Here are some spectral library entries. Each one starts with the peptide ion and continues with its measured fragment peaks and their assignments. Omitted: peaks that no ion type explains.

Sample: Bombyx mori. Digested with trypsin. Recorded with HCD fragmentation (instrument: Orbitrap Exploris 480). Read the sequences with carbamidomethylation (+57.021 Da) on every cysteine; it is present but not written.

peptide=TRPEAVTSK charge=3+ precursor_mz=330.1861
(129.102 100) [y1-H2O]
(130.086 39) [y1-NH3]
(147.113 73) [y1]
(216.135 6) [y2-H2O]
(217.119 7) [y2-NH3]
(234.146 28) [y2]
(241.130 21) [b2-NH3]
(258.156 16) [b2]
(335.193 29) [y3]
(434.262 6) [y4]
(484.252 31) [b4]
(527.296 14) [a5]
(537.284 7) [b5-H2O]
(555.290 30) [b5]
Confidence: 99%

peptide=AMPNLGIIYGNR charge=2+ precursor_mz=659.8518
(175.090 30) [a2]
(175.119 17) [y1]
(184.108 16) [int PN-CO]
(200.140 8) [int NL-CO]
(203.085 7) [b2]
(212.103 98) [int PN]
(228.135 5) [int NL]
(325.188 24) [int PNL]
(346.185 12) [y3]
(382.210 14) [int PNLG]
(492.222 6) [y4-NH3]
(495.296 9) [int PNLGI]
(509.248 33) [y4]
(550.305 5) [y10-NH3++]
(558.814 12) [y10++]
(622.332 64) [y5]
(735.417 22) [y6]
(792.438 100) [y7]
(905.523 51) [y8]
(1019.566 42) [y9]
(1030.537 6) [b10]
(1099.595 5) [y10-NH3]
(1116.619 48) [y10]
Confidence: 99%

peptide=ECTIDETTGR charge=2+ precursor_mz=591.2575
(133.043 4) [immonium C(cam)]
(158.093 3) [y1-NH3]
(175.120 10) [y1]
(187.145 15) [int TI-CO]
(197.129 3) [int TI-H2O]
(215.115 2) [y2-NH3]
(215.141 3) [int TI]
(232.141 7) [y2]
(262.086 8) [a2]
(272.071 19) [b2-H2O]
(290.081 14) [b2]
(316.162 4) [y3-NH3]
(330.168 3) [int TID]
(333.189 9) [y3]
(373.119 19) [b3-H2O]
(391.129 6) [b3]
(417.214 2) [y4-NH3]
(434.237 21) [y4]
(486.198 2) [b4-H2O]
(545.269 7) [y5-H2O]
(563.280 35) [y5]
(660.297 6) [y6-H2O]
(661.287 3) [y6-NH3]
(678.307 100) [y6]
(791.392 40) [y7]
(874.429 3) [y8-H2O]
(892.439 60) [y8]
Confidence: 99%